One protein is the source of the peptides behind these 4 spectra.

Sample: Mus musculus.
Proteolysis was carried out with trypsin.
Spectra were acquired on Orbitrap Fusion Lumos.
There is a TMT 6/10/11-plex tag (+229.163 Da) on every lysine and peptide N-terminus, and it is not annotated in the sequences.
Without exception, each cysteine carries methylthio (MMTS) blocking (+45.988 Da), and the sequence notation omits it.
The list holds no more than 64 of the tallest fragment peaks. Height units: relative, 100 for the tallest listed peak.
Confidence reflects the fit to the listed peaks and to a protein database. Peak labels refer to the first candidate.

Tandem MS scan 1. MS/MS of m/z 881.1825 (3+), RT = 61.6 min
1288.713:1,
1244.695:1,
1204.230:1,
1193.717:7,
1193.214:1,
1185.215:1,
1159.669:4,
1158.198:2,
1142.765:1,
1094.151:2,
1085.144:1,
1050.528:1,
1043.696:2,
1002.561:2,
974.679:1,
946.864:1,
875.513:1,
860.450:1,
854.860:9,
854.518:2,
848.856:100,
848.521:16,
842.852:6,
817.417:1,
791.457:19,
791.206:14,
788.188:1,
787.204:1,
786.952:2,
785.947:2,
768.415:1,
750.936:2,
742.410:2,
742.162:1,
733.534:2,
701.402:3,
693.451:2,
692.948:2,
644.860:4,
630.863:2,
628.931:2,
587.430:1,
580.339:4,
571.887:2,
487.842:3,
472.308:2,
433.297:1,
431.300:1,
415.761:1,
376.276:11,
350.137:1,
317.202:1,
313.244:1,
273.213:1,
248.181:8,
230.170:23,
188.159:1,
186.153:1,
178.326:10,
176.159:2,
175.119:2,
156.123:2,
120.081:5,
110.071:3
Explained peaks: 376.276 [y1 +K]; 733.534 [y2 +K]; 431.300 [y3++ +Q]; 974.679 [y4 +L]; 487.842 [y4++]; 317.202 [b1 +S]; 1159.669 [b6]; 580.339 [b6++]; 1288.713 [b7 +E]; 644.860 [b7++]; 701.402 [b8++ +L]; 750.936 [b9++ +V]; 1043.696 [y5-H3PO4]; 1142.765 [y6-H3PO4]; 571.887 [y6-H3PO4++]; 692.948 [y8-H3PO4++]; 848.521 [precursor-H3PO4+++]; 875.513 [precursor-NH3+++]; 230.170 [tag ion]; 693.451 [y8-H3PO4++ isotope]
Best hit: SKQLEDELVS[Phospho]LQKK - 99%

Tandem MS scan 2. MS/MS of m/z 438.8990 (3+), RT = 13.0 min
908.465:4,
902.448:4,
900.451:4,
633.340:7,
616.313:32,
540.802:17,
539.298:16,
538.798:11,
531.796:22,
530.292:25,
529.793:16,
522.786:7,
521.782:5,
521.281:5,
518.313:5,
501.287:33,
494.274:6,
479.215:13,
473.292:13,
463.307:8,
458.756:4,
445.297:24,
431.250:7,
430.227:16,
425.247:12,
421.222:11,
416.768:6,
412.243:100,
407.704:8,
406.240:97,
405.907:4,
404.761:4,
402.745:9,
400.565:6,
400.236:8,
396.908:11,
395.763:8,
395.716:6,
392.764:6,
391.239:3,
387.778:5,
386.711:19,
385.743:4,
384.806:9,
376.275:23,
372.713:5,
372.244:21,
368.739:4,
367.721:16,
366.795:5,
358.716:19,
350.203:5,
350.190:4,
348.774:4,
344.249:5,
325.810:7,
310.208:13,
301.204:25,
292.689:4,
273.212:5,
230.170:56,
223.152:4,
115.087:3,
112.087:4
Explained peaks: 376.275 [y1 +K]; 350.190 [y3++ +RS[Phospho]]; 407.704 [y4++ +D]; 301.204 [b1 +A]; 372.244 [b2 +A]; 501.287 [b3 +E]; 616.313 [b4 +D]; 386.711 [b5++ +R]; 445.297 [y2-H3PO4]; 223.152 [y2-H3PO4++]; 358.716 [y4-H3PO4++]; 458.756 [y6-H3PO4++]; 421.222 [b6-H3PO4++]; 273.212 [a1]; 344.249 [a2]; 473.292 [a3]; 406.240 [precursor-H3PO4+++]; 112.087 [imm(R-NH3)]; 230.170 [tag ion]
Best hit: AAEDRS[Phospho]K - 99%

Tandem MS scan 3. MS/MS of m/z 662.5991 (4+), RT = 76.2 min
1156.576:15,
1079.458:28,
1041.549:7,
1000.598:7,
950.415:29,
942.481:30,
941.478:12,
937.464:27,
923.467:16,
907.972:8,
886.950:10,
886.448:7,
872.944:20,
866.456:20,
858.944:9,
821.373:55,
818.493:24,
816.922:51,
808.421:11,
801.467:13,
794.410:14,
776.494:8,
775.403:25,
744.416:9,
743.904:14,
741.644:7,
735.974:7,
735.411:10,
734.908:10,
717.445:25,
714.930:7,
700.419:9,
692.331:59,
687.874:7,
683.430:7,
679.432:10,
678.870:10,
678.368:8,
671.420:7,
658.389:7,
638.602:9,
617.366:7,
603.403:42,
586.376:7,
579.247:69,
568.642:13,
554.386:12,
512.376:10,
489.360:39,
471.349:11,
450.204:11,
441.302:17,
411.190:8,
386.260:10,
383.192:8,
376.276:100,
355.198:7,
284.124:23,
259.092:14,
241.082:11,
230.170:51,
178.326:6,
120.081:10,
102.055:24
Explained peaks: 376.276 [y1 +K]; 489.360 [y2 +L]; 603.403 [y3 +N]; 717.445 [y4 +N]; 818.493 [y5 +T]; 450.204 [b2 +CA]; 579.247 [b3 +E]; 692.331 [b4 +L]; 821.373 [b5 +E]; 950.415 [b6 +E]; 1079.458 [b7 +E]; 775.403 [b9++ +LK]; 471.349 [y2-H2O]; 586.376 [y3-NH3]; 700.419 [y4-NH3]; 801.467 [y5-NH3]; 1000.598 [y7-H3PO4]; 679.432 [y8-H3PO4++]; 735.974 [y9-H3PO4++]; 816.922 [b10-H3PO4++]; 866.456 [b11-H3PO4++]; 241.082 [int(EE-H2O)]; 259.092 [int(EE)]; 102.055 [imm(E)]; 230.170 [tag ion]
Best hit: CAELEEELKT[Phospho]VTNNLK - 99%

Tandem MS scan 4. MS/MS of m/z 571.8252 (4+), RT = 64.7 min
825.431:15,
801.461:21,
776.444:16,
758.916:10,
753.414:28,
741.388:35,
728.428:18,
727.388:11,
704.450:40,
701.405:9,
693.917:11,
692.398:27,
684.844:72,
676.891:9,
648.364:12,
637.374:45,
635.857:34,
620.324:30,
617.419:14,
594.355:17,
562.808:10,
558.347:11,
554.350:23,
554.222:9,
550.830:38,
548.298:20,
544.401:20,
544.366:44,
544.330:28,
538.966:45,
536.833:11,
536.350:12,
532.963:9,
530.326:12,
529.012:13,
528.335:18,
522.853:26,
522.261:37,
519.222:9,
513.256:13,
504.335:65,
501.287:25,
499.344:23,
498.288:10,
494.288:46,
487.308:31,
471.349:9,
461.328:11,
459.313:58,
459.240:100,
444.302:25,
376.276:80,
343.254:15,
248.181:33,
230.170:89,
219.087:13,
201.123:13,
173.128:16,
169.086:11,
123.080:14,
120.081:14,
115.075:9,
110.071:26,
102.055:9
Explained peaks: 376.276 [y1 +K]; 504.335 [y2 +Q]; 617.419 [y3 +L]; 704.450 [y4 +S]; 498.288 [b4++]; 562.808 [b5++ +E]; 620.324 [b6++ +D]; 684.844 [b7++ +E]; 741.388 [b8++ +L]; 487.308 [y2-NH3]; 635.857 [b7-H3PO4++]; 692.398 [b8-H3PO4++]; 825.431 [b10-H2O++]; 102.055 [imm(E)]; 230.170 [tag ion]
Best hit: S[Phospho]KQLEDELVSLQK - 99%

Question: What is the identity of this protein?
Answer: Tropomyosin alpha-1 chain (Tpm1, P58771).

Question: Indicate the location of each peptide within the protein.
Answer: AAEDRSK (31-37), SKQLEDELVSLQK (36-48), SKQLEDELVSLQKK (36-49), CAELEEELKTVTNNLK (190-205).

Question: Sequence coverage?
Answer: The sequence coverage is 35 of 284 residues, equal to 12%.